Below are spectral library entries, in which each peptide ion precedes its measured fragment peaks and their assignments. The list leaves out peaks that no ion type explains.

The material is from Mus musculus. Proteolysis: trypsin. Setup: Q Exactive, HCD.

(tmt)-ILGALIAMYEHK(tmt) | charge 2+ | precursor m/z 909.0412
104.053	4	M immonium
110.071	18	H immonium
136.075	5	Y immonium
230.170	100	intact tag
242.149	4	internal LGA
315.259	27	a(1)
343.254	42	b(1)
355.233	3	internal LGAL
376.275	39	y(1)
428.342	4	a(2)
456.337	24	b(2)
513.334	24	y(2)
513.362	9	b(3)
556.401	5	a(4)
584.396	23	b(4)
642.376	8	y(3)
669.485	4	a(5)
697.479	23	b(5)
805.437	6	y(4)
810.563	12	b(6)
811.566	12	b(6) iso1
881.599	12	b(7)
936.479	6	y(5)
1007.515	10	y(6)
1012.641	4	b(8)
1120.596	4	y(7)
1233.681	3	y(8)
1304.735	3	b(10)
1361.741	4	y(10)
1474.822	3	y(11)
Certainty: very strong

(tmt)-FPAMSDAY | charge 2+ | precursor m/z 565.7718
104.053	49	M immonium
120.081	11	F immonium
136.075	51	Y immonium
141.102	3	internal PA-CO
159.076	6	internal DA-CO
169.097	7	internal PA
175.071	3	internal SD-CO
182.081	48	y(1)
187.071	3	internal DA
203.066	12	internal SD
230.170	62	intact tag
253.118	6	y(2)
349.243	19	a(1)
377.238	52	b(1)
474.290	8	b(2)
502.196	5	internal PAMSD
517.333	15	a(3)
545.327	100	b(3)
648.372	7	a(4)
676.367	18	b(4)
745.390	5	b(5)-H2O
763.400	4	b(5)
878.426	29	b(6)
Certainty: very strong

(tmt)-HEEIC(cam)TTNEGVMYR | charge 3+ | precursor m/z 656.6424
102.055	13	E immonium
104.053	3	M immonium
110.071	4	H immonium
112.087	2	R-NH3 immonium
133.043	35	C(cam) immonium
136.075	5	Y immonium
158.092	5	y(1)-NH3
175.119	22	y(1)
216.097	4	internal TN
226.082	3	internal NE-H2O
230.170	17	intact tag
244.092	5	internal NE
248.639	12	b(2)++
267.116	5	internal MY-CO
295.111	2	internal MY
301.113	4	internal NEG
313.160	38	b(3)++
321.155	10	y(2)-NH3
338.181	7	y(2)
339.234	4	a(1)
367.228	25	b(1)
369.702	8	b(4)++
449.717	3	b(5)++
452.195	6	y(3)-NH3
468.275	3	a(2)
469.222	12	y(3)
496.271	23	b(2)
568.290	4	y(4)
597.318	9	a(3)
625.312	100	b(3)
710.402	9	a(4)
736.342	5	y(6)-H2O
738.396	28	b(4)
754.353	12	y(6)
851.370	5	y(7)-NH3
868.396	15	y(7)
870.434	3	a(5)
898.427	4	b(5)
969.443	9	y(8)
1053.466	3	y(9)-NH3
1070.492	8	y(9)
1230.522	3	y(10)
Certainty: very strong

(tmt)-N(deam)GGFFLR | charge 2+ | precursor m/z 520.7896
112.087	11	R-NH3 immonium
120.081	97	F immonium
157.108	4	y(1)-H2O
158.092	23	y(1)-NH3
175.119	100	y(1)
230.170	56	intact tag
233.164	10	internal FL-CO
261.159	4	internal FL
262.118	12	internal GGF
267.148	2	internal FF-CO
271.176	16	y(2)-NH3
288.203	6	y(2)
295.144	3	internal FF
345.196	71	b(1)
352.164	2	internal GFF
402.219	3	b(2)
409.187	6	internal GGFF
418.244	7	y(3)-NH3
435.270	3	y(3)
459.239	16	b(3)
578.312	25	a(4)
582.338	2	y(4)
606.307	53	b(4)
639.361	3	y(5)
679.354	4	y(6)-NH3
696.381	84	y(6)
725.380	27	a(5)
753.375	35	b(5)
Certainty: very strong